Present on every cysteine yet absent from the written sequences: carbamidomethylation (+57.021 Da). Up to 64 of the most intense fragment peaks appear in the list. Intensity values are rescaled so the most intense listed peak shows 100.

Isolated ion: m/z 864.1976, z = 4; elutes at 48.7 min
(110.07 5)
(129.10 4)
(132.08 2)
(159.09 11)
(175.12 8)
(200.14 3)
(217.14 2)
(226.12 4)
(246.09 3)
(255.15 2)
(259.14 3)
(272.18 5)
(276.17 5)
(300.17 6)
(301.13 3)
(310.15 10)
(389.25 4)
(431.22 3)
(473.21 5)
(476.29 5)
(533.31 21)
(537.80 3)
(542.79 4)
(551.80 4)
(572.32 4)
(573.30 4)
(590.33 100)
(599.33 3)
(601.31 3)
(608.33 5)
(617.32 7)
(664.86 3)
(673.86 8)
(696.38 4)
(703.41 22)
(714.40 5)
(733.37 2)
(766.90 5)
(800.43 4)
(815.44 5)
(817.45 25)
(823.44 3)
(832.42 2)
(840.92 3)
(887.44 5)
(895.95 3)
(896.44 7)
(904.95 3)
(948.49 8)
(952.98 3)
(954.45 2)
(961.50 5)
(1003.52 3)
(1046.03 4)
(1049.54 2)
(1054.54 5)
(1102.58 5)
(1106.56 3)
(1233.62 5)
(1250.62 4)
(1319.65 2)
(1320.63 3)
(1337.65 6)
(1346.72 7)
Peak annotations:
175.12: y1
276.17: y2
389.25: y3
476.29: y4
533.31: y5
590.33: y6
703.41: y7
817.45: y8
948.49: y9
1049.54: y10
1106.56: y11
1250.62: y13
1337.65: y14
840.92: y17++
904.95: y18++
961.50: y19++
1054.54: y20++
310.15: b3
473.21: b4
601.31: b5
714.40: b6
815.44: b7
1003.52: b9
1102.58: b10
551.80: b10++
1233.62: b11
617.32: b11++
1346.72: b12
673.86: b12++
766.90: b13++
823.44: b14++
259.14: y2-NH3
572.32: y6-H2O
573.30: y6-NH3
800.43: y8-NH3
1319.65: y14-H2O
1320.63: y14-NH3
832.42: y17-NH3++
895.95: y18-H2O++
896.44: y18-NH3++
952.98: y19-NH3++
1046.03: y20-NH3++
696.38: b6-H2O
542.79: b10-H2O++
664.86: b12-H2O++
246.09: int. MN
272.18: int. LW-CO
300.17: int. LW
301.13: int. HY
431.22: int. MLW
110.07: imm H
159.09: imm W
Putative peptide: TAHYKLTSTVMLWLQTNKSGSGTMNLGGSLTR
Probability correct: 0.99
Modified residues: none
Calculated mass: 3452.7544 Da
Error: +2.0 ppm
Matched intensity: 91%
From protein: F-actin-capping protein subunit beta (CAPZB, P47756)
Protein's organism: Homo sapiens

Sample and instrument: Sample organism: Homo sapiens. Digestion enzyme: trypsin. Ion dissociation was performed by HCD.